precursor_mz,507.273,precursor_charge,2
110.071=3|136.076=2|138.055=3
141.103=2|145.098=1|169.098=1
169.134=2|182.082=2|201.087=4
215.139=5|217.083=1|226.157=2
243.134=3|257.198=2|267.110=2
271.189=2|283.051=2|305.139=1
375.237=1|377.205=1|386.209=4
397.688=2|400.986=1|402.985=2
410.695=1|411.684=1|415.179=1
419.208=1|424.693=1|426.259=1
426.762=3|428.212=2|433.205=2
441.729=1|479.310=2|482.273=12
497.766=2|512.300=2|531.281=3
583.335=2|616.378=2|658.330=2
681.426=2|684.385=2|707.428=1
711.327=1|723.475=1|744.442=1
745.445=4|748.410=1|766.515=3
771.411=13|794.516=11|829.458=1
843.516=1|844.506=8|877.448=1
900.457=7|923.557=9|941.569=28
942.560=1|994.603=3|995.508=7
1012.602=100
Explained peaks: 110.071 imm H; 215.139 a_2; 243.134 b_2; 375.237 y_3; 377.205 y_7-H2O++; 386.209 y_7++; 433.205 b_8-NH3++; 441.729 b_8++; 512.300 y_4; 583.335 y_5; 684.385 y_6; 771.411 y_7; 900.457 y_8
Sequences that fit:
* LESTAHSRI (confident)
Chemical formula: C42H72N14O15
Monoisotopic mass: 1012.5302 Da
Matched intensity: 16%
Bonds covered: 7 of 8
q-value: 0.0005
Protein: C-Jun-amino-terminal kinase-interacting protein 4 (SPAG9, O60271)
Protein positions: 188-196
Species: Homo sapiens
Order taken from the database: S7-R8

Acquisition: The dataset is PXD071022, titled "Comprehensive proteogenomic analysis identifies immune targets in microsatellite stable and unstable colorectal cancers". Sample source (organism): Homo sapiens. Enzyme field: none; sample not digested. Instrument for these spectra: Orbitrap Ascend.